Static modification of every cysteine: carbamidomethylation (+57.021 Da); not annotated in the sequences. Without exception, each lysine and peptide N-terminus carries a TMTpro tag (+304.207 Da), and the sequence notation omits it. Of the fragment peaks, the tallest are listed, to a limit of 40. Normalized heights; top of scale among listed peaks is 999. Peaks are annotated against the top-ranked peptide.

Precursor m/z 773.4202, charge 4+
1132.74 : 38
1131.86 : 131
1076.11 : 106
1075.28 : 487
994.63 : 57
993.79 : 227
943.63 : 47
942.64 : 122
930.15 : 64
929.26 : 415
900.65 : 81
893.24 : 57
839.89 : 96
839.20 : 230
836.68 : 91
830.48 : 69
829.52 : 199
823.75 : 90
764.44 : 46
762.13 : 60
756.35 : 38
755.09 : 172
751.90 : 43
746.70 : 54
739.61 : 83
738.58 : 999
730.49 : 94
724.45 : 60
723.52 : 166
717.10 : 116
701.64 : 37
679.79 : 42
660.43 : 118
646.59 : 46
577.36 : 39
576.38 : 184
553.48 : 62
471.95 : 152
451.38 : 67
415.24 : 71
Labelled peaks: 679.79: y11++ | 723.52: y12++ +S | 836.68: y14++ +LI | 900.65: y15++ +Q | 929.26: y16++ +G | 993.79: y17++ +E | 1075.28: y18++ +Y | 717.10: y18+++ | 1131.86: y19++ +I | 755.09: y19+++ | 839.20: y22+++ +PGV | 576.38: b3 +GLT | 730.49: b5 +PG | 829.52: b6 +V | 942.64: b7 +I | 471.95: b7++ | 823.75: b13++ | 577.36: b3 isotope | 830.48: b6 isotope | 943.63: b7 isotope
Ranked matches:
1) GLTPGVIYEGQLISIQQYGHQEVTR, probability 0.90
Mods: only the fixed ones
Chemical formula: C132[13C]7H221N35[15N]2O42
Theoretical neutral mass: 3089.6470 Da
Precursor error: +1.5 ppm
Matched intensity: 59%
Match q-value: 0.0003

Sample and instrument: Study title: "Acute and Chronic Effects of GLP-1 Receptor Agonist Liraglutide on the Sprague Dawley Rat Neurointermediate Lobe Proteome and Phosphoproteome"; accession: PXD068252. In terms of species, the sample is from Rattus norvegicus. Conditions of this sample: material: neurointermediate lobe of pituitary; strain: Sprague Dawley; fraction: 12. Digestion of the proteins employed trypsin. Precursors were fragmented using CID; instrument: Orbitrap Fusion Lumos. Fragment tolerance: 0.5 m/z.